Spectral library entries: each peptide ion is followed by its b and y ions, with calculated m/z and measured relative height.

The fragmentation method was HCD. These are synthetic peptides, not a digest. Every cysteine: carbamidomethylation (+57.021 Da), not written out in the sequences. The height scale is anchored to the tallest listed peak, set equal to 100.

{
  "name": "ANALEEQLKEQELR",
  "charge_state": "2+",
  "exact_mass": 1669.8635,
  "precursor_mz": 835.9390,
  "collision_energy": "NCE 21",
  "mass": [175.119, 186.087, 257.124, 288.203, 370.208, 417.246, 499.251, 545.304, 586.817, 628.294, 651.338, 674.347, 707.880, 743.399, 756.352, 802.442, 869.436, 915.526, 997.531, 1043.584, 1126.574, 1172.627, 1254.632, 1301.670, 1383.675, 1414.754, 1496.759],
  "rel": [44, 16, 56, 100, 25, 16, 19, 53, 9, 25, 34, 91, 56, 69, 34, 84, 59, 44, 31, 47, 41, 44, 16, 53, 53, 16, 28],
  "ann": ["y1", "b2", "b3", "y2", "b4", "y3", "b5", "y4", "y9(2+)", "b6", "y10(2+)", "y5", "y11(2+)", "y12(2+)", "b7", "y6", "b8", "y7", "b9", "y8", "b10", "y9", "b11", "y10", "b12", "y11", "b13"]
}

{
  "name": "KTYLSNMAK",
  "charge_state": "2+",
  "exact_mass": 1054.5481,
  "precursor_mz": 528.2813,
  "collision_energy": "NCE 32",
  "mass": [147.113, 218.150, 230.150, 349.190, 463.233, 464.234, 506.297, 550.265, 663.349, 707.372, 826.413, 838.413, 909.450, 927.460],
  "rel": [100, 14, 7, 7, 5, 2, 5, 23, 20, 7, 36, 7, 9, 43],
  "ann": ["y1", "y2", "b2", "y3", "y4", "y8(2+)", "b4", "y5", "y6", "b6", "y7", "b7", "b8", "y8"]
}

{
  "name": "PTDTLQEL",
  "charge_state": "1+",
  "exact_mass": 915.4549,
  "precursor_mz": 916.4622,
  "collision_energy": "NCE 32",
  "mass": [132.102, 199.108, 314.135, 389.203, 415.182, 528.266, 656.325, 785.368],
  "rel": [9, 23, 72, 9, 100, 39, 31, 24],
  "ann": ["y1", "b2", "b3", "y3", "b4", "b5", "b6", "b7"]
}

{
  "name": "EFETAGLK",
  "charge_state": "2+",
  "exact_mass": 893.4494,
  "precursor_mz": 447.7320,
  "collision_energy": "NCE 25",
  "mass": [147.113, 260.197, 277.118, 309.676, 317.218, 383.211, 388.255, 489.303, 618.346, 765.414],
  "rel": [25, 12, 8, 3, 56, 6, 55, 100, 90, 8],
  "ann": ["y1", "y2", "b2", "y6(2+)", "y3", "y7(2+)", "y4", "y5", "y6", "y7"]
}

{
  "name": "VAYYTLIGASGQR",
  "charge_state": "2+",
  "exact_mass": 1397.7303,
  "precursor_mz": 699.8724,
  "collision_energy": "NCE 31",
  "mass": [171.113, 175.119, 334.176, 360.199, 447.231, 451.756, 497.239, 518.268, 575.290, 598.287, 688.374, 711.371, 801.458, 902.505, 1065.569, 1228.632, 1299.669],
  "rel": [15, 9, 26, 10, 13, 1, 3, 14, 100, 4, 73, 5, 36, 58, 29, 12, 4],
  "ann": ["b2", "y1", "b3", "y3", "y4", "y9(2+)", "b4", "y5", "y6", "b5", "y7", "b6", "y8", "y9", "y10", "y11", "y12"]
}

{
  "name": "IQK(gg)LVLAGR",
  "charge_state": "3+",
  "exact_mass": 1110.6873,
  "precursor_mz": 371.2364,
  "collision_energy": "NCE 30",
  "mass": [175.119, 208.634, 232.140, 242.150, 242.648, 299.190, 303.178, 416.262, 484.288, 515.330, 597.372, 628.414, 696.440],
  "rel": [19, 4, 16, 18, 2, 1, 72, 100, 14, 29, 9, 10, 4],
  "ann": ["y1", "y4(2+)", "y2", "b2", "b3(2+)", "b4(2+)", "y3", "y4", "b3", "y5", "b4", "y6", "b5"]
}

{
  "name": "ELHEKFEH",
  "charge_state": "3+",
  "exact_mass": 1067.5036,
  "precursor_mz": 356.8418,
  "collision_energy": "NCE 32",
  "mass": [156.077, 216.598, 243.134, 280.645, 285.119, 345.166, 380.193, 413.696, 432.188, 560.283, 689.325],
  "rel": [100, 3, 1, 2, 20, 4, 5, 15, 22, 6, 11],
  "ann": ["y1", "y3(2+)", "b2", "y4(2+)", "y2", "y5(2+)", "b3", "y6(2+)", "y3", "y4", "y5"]
}

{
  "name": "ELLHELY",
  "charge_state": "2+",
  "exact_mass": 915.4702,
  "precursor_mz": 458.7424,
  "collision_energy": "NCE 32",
  "mass": [182.081, 243.134, 247.142, 295.165, 311.663, 356.218, 424.208, 493.277, 561.267, 622.320, 674.351, 735.404],
  "rel": [92, 33, 2, 8, 10, 3, 2, 63, 27, 100, 16, 15],
  "ann": ["y1", "b2", "b4(2+)", "y2", "b5(2+)", "b3", "y3", "b4", "y4", "b5", "y5", "b6"]
}

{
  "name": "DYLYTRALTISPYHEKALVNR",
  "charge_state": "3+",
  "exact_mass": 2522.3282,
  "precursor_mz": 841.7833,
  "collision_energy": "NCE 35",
  "mass": [175.119, 279.098, 289.162, 350.727, 388.230, 392.182, 483.778, 498.761, 501.314, 549.285, 565.309, 572.352, 605.827, 613.836, 649.343, 656.293, 657.352, 697.869, 700.446, 713.894, 764.418, 820.960, 829.489, 847.930, 856.478, 883.431, 912.452, 966.548, 976.499, 985.053, 996.515, 1012.018, 1066.584, 1068.560, 1097.563, 1118.094, 1123.126, 1129.611, 1210.647, 1226.664, 1297.679, 1313.696, 1557.795],
  "rel": [40, 53, 12, 1, 14, 22, 82, 1, 25, 7, 11, 64, 3, 42, 7, 3, 27, 1, 99, 3, 4, 1, 100, 5, 3, 8, 7, 42, 5, 3, 11, 4, 8, 3, 21, 3, 4, 14, 12, 21, 22, 7, 3],
  "ann": ["y1", "b2", "y2", "y6(2+)", "y3", "b3", "y8(2+)", "b8(2+)", "y4", "b9(2+)", "y9(2+)", "y5", "b10(2+)", "y10(2+)", "b11(2+)", "b5", "y11(2+)", "b12(2+)", "y6", "y12(2+)", "y13(2+)", "y14(2+)", "y7", "b14(2+)", "y15(2+)", "b7", "b15(2+)", "y8", "b16(2+)", "y17(2+)", "b8", "b17(2+)", "y18(2+)", "b18(2+)", "b9", "b19(2+)", "y19(2+)", "y9", "b10", "y10", "b11", "y11", "b13"]
}